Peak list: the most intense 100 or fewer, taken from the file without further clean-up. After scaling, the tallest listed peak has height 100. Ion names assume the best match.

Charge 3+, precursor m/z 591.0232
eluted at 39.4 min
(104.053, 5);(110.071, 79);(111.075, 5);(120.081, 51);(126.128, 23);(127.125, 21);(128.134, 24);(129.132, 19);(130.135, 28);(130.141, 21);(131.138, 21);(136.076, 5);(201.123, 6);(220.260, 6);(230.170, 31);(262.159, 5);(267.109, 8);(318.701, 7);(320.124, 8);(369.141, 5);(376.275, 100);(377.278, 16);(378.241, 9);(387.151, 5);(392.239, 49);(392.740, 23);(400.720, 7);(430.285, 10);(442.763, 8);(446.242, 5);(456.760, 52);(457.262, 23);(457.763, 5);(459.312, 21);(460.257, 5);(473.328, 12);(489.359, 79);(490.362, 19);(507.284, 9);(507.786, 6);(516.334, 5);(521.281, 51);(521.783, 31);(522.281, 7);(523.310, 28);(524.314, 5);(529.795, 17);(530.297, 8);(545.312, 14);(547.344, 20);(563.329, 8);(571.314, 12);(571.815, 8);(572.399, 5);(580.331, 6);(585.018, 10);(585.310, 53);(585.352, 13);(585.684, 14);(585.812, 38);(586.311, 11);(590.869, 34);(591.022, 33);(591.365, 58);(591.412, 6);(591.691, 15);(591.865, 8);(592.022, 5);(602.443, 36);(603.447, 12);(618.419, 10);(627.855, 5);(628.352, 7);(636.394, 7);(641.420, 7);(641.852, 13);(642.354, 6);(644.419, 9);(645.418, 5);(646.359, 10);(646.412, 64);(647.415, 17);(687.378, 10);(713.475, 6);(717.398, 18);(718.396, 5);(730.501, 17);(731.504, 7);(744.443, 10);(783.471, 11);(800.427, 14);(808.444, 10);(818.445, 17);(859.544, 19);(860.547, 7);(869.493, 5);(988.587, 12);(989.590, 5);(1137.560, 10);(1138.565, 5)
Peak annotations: y1 +K(+229.16) = 376.275 | y2 +L = 489.359 | y3 +I = 602.443 | y4 +Q = 730.501 | y5 +E = 859.544 | y6 +E = 988.587 | y7²⁺ +H = 563.329 | b3 +(+229.16)-FLG = 547.344 | b4 +V = 646.412 | b5 +H = 783.471 | b5²⁺ = 392.239 | b6²⁺ +E = 456.760 | b7²⁺ +E = 521.281 | b8²⁺ +Q = 585.310 | b9²⁺ +I = 641.852 | y4-NH3 = 713.475 | a4 = 618.419 | prec-H2O³⁺ = 585.018 | prec-NH3³⁺ = 585.352 | prec³⁺ = 591.022 | internal HE = 267.109 | internal EEQ-H2O = 369.141 | internal EEQ = 387.151 | imm H = 110.071 | imm F = 120.081 | cleaved tag = 230.170 | tag reporter = 126.128 | tag reporter = 127.125 | tag reporter = 128.134 | tag reporter = 129.132 | tag reporter = 130.135 | tag reporter = 130.141 | tag reporter = 131.138 | imm H 13C = 111.075 | y1 13C = 377.278 | b5²⁺ 13C = 392.740 | b6²⁺ 13C = 457.262 | b6²⁺ 13C2 = 457.763 | y2 13C = 490.362 | b7²⁺ 13C = 521.783 | b7²⁺ 13C2 = 522.281 | prec-NH3³⁺ 13C = 585.684 | b8²⁺ 13C = 585.812 | b8²⁺ 13C2 = 586.311 | y3 13C = 603.447 | b9²⁺ 13C = 642.354 | b4 13C = 647.415 | y4 13C = 731.504 | y5 13C = 860.547 | y6 13C = 989.590
Candidate: (+229.16)-FLGVHEEQILK(+229.16)
Match probability: 99%
Calculated monoisotopic mass: 1770.0446 Da
Explained intensity: 70%
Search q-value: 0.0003
Protein: Proline--tRNA ligase (proS, A0A6P1ZGF5)
Residues: 270-280
Specificity: one end was not made by the enzyme

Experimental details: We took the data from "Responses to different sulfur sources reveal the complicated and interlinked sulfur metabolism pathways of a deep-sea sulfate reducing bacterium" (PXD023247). organism=Oceanidesulfovibrio marinus. Experimental condition: run type: fraction series; strain: CS1; material: cells. The digest was prepared with trypsin. Fragmentation by HCD; spectra measured on Q Exactive Plus.